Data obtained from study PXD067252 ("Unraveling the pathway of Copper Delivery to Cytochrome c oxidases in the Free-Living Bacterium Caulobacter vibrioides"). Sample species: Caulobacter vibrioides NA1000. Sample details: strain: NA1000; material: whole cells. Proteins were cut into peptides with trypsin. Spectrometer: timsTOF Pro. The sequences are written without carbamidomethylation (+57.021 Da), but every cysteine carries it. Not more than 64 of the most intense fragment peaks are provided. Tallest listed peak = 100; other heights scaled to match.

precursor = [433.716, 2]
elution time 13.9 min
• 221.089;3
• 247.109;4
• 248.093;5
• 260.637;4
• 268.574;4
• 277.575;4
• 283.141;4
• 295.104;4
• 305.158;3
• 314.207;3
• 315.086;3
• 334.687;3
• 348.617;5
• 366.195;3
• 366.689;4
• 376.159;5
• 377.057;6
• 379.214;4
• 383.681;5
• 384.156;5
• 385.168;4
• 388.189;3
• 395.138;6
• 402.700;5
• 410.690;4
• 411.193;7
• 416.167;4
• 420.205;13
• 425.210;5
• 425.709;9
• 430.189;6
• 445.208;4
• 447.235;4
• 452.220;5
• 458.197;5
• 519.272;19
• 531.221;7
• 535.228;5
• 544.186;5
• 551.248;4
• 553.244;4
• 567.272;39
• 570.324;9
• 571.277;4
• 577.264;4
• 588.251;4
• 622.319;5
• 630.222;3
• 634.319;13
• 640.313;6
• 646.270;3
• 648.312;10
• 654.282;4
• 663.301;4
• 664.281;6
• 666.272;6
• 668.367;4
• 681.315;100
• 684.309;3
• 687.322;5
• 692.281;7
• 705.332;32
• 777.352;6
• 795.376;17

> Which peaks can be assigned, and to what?
- y5, 681.315
- y4, 567.272
- y3, 420.205
- y5-NH3, 664.281
- p-NH3++, 425.210
- internal NFN, 376.159
- b4, 447.235
- b3-NH3, 283.141

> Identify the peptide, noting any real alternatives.
GKNFNMR [0.90]

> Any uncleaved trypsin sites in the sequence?
1 found, after K2.

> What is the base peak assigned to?
The signal at m/z 681.315 corresponds to y5, namely the last 5 residues (NFNMR), charge 1+.

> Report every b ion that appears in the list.
b4.

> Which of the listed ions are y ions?
y3, y4 and y5.